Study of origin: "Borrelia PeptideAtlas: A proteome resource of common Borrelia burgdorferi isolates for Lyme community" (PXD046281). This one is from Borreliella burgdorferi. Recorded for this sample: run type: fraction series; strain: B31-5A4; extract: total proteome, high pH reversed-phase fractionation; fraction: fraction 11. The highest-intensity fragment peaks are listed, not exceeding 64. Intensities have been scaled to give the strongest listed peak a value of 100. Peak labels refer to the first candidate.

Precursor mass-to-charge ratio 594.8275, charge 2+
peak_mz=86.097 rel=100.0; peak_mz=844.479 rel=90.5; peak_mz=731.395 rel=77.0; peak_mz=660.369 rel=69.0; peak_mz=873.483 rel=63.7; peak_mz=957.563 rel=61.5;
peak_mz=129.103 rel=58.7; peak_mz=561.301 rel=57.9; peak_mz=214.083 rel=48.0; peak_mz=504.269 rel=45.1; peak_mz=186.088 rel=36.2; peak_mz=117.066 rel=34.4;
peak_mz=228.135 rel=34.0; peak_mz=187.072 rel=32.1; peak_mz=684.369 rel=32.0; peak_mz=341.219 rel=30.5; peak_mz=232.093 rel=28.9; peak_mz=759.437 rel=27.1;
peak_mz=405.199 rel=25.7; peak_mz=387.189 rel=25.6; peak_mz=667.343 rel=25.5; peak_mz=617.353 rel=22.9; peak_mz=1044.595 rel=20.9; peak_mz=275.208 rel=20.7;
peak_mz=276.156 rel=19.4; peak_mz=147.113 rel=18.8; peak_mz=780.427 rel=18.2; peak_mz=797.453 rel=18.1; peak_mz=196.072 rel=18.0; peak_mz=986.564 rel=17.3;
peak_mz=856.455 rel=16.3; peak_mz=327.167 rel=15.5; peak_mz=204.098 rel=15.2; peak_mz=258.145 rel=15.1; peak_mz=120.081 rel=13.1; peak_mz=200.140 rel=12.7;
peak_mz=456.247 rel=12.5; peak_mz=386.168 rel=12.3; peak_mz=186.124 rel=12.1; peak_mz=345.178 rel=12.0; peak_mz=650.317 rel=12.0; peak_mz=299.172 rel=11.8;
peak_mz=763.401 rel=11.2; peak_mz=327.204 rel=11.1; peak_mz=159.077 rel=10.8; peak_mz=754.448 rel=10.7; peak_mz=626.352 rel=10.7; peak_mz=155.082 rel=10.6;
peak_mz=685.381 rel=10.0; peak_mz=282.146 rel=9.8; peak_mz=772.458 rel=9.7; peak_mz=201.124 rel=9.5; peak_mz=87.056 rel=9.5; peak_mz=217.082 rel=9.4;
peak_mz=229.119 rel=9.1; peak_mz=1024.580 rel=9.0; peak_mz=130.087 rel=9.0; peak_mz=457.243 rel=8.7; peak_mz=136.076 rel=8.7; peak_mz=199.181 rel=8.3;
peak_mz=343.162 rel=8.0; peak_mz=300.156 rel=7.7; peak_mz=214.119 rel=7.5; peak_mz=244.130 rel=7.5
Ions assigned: y1+ 147.113; y5+ 617.353; y6+ 731.395; y7+ 844.479; b2+ 244.130; b3+ 345.178; y1-H2O+ 129.103; y1-NH3+ 130.087; b3-H2O+ 327.167; int. INN(deam) 343.162; int. INN(deam)L 456.247; immonium L/I 86.097; immonium N 87.056
Putative IDs:
1. KN(deam)TINN(deam)LEIK (0.70)
2. KN(deam)TINN(deam)LIEK (0.20)
3. KN(deam)TIN(deam)NLEIK (0.10)